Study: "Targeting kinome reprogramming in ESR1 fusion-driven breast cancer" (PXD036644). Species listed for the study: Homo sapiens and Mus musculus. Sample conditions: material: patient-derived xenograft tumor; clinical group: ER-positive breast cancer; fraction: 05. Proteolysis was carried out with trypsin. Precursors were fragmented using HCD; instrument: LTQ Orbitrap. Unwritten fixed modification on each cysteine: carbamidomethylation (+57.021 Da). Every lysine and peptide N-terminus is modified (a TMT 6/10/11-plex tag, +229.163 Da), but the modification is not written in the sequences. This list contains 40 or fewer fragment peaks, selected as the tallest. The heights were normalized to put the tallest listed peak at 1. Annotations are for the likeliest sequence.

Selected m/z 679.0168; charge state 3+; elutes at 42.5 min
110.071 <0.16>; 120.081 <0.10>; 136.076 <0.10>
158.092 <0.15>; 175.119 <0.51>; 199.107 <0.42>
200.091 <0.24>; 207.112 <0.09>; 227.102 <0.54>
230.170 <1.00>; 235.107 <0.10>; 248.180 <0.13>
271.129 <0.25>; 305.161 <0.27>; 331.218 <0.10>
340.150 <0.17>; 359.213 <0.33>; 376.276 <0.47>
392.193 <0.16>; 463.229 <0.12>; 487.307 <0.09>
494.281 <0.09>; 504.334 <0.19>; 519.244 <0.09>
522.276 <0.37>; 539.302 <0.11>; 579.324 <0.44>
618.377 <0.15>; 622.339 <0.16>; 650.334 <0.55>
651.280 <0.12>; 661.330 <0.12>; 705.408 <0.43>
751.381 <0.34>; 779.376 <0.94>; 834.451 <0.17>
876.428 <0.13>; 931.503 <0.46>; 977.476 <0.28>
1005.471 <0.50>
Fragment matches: y1+ = 376.276 | y2+ = 504.334 | y3+ = 618.377 | y4+ = 705.408 | y5+ = 834.451 | y6+ = 931.503 | b1+ = 359.213 | b2+ = 522.276 | b3+ = 650.334 | b4+ = 779.376 | b5+ = 876.428 | b6+ = 1005.471 | y2-NH3+ = 487.307 | a1+ = 331.218 | a2+ = 494.281 | a3+ = 622.339 | a4+ = 751.381 | a6+ = 977.476 | int EP-CO = 199.107 | int EP = 227.102 | immonium Y = 136.076 | whole tag = 230.170
Likeliest peptide: EYQEPEVPESNQK 99%
Chemical formula: C83[13C]8H141N19[15N]2O31
Mass error: -1.3 ppm
Cleavages seen: 12 of 12
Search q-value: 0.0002
Source protein: Dual specificity protein kinase TTK (TTK, P33981)
Residues: 373-385
Species: Homo sapiens
Neutral mass: 2034.029 Da
Order not shown by the fragments: none